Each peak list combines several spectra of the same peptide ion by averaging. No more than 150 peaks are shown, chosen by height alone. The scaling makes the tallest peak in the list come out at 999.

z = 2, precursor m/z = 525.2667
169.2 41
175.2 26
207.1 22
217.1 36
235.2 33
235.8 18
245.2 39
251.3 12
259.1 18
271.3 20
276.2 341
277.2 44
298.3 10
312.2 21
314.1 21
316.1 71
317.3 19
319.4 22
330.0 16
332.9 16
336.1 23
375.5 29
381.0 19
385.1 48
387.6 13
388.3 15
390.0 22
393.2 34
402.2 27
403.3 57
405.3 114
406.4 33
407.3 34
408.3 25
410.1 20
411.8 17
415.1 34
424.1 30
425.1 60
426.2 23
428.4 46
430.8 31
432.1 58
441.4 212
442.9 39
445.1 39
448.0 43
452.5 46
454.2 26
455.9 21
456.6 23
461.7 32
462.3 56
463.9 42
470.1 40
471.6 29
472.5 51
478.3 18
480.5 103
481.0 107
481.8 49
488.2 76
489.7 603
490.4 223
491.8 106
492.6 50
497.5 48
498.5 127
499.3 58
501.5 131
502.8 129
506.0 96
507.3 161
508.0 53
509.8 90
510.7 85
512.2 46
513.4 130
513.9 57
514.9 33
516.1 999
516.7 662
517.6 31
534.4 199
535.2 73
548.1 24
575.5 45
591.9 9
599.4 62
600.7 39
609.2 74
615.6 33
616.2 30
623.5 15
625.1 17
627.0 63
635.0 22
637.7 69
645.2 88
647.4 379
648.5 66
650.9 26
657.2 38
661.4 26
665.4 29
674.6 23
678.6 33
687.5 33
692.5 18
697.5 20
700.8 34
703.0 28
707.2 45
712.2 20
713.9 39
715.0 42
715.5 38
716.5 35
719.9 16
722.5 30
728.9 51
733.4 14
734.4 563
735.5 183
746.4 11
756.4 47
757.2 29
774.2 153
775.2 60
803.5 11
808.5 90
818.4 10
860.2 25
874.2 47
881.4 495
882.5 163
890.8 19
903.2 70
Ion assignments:
175.2: y1
276.2: y2
405.3: y3
534.4: y4
647.4: y5
734.4: y6
881.4: y7
441.4: y7++
489.7: y8++
169.2: b2
316.1: b3
403.3: b4
645.2: b6
774.2: b7
481.0: y8-H2O++
756.4: b7-H2O
516.1: prec-H2O++
406.4: y3 13C
648.5: y5 13C
735.5: y6 13C
775.2: b7 13C
882.5: y7 13C
Best hit: APFSLEETR (99%)
Molecular formula: C46H72N12O16 | Monoisotopic mass: 1048.5189 Da | Explained intensity: 47% | Backbone bonds with an ion: 8 of 8 | Order taken from the database: none

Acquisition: The sample analysed here came from Schizosaccharomyces pombe. Tandem mass spectra were obtained by CID. Fragment m/z values are accurate only to about 0.5.